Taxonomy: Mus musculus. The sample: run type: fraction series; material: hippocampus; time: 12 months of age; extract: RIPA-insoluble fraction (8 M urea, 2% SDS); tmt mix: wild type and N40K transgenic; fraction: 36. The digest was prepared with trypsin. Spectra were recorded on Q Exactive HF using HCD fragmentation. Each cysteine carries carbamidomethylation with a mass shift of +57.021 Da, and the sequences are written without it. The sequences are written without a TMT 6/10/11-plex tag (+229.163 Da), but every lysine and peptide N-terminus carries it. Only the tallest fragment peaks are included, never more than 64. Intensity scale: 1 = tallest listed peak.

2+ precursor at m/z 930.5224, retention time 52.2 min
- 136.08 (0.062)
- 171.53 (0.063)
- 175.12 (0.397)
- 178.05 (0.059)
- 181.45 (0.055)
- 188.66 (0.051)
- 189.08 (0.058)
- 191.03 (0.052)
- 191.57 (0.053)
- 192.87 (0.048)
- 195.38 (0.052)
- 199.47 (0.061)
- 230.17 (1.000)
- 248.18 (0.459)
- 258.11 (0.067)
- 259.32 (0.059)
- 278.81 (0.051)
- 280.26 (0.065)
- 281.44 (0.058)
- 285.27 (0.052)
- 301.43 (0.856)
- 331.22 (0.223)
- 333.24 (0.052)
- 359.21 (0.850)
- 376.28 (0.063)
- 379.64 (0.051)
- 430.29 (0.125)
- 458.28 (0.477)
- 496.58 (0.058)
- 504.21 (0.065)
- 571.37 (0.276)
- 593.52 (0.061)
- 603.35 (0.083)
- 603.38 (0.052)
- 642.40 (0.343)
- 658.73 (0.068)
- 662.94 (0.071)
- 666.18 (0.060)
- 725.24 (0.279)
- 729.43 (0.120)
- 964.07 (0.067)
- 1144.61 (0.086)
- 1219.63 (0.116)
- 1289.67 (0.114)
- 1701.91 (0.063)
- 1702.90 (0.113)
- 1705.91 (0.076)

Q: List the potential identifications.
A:
1. EVLASSQEALVVTER, 99%

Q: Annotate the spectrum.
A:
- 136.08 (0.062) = n/a
- 171.53 (0.063) = n/a
- 175.12 (0.397) = y1
- 178.05 (0.059) = n/a
- 181.45 (0.055) = n/a
- 188.66 (0.051) = n/a
- 189.08 (0.058) = n/a
- 191.03 (0.052) = n/a
- 191.57 (0.053) = n/a
- 192.87 (0.048) = n/a
- 195.38 (0.052) = n/a
- 199.47 (0.061) = n/a
- 230.17 (1.000) = cleaved tag
- 248.18 (0.459) = n/a
- 258.11 (0.067) = int. QE
- 259.32 (0.059) = n/a
- 278.81 (0.051) = n/a
- 280.26 (0.065) = n/a
- 281.44 (0.058) = n/a
- 285.27 (0.052) = n/a
- 301.43 (0.856) = n/a
- 331.22 (0.223) = a1
- 333.24 (0.052) = n/a
- 359.21 (0.850) = b1
- 376.28 (0.063) = n/a
- 379.64 (0.051) = n/a
- 430.29 (0.125) = a2
- 458.28 (0.477) = b2
- 496.58 (0.058) = n/a
- 504.21 (0.065) = n/a
- 571.37 (0.276) = b3
- 593.52 (0.061) = n/a
- 603.35 (0.083) = y5
- 603.38 (0.052) = n/a
- 642.40 (0.343) = b4
- 658.73 (0.068) = n/a
- 662.94 (0.071) = n/a
- 666.18 (0.060) = n/a
- 725.24 (0.279) = n/a
- 729.43 (0.120) = b5
- 964.07 (0.067) = n/a
- 1144.61 (0.086) = b9
- 1219.63 (0.116) = n/a
- 1289.67 (0.114) = y12
- 1701.91 (0.063) = n/a
- 1702.90 (0.113) = n/a
- 1705.91 (0.076) = n/a